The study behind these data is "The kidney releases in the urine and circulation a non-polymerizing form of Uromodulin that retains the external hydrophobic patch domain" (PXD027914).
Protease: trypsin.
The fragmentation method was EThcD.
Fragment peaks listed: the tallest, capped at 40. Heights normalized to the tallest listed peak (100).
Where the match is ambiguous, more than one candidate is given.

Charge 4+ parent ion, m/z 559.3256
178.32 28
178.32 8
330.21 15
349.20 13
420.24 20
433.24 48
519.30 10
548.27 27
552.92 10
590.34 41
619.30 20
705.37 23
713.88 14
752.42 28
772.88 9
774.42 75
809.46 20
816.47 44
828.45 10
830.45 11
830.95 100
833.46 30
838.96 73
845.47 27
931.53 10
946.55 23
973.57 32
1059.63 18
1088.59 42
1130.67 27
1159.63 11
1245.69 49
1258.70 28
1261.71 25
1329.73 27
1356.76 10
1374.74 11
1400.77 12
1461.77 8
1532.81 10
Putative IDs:
  DLKEIPDNIKQDLQIKPVK, 0.60
  something unlisted, 0.40
Observed mass: 2233.273 Da
Ion assignments: z16 2+ at 931.53; b12 2+ at 705.37; c7 at 828.45; c12 2+ at 713.88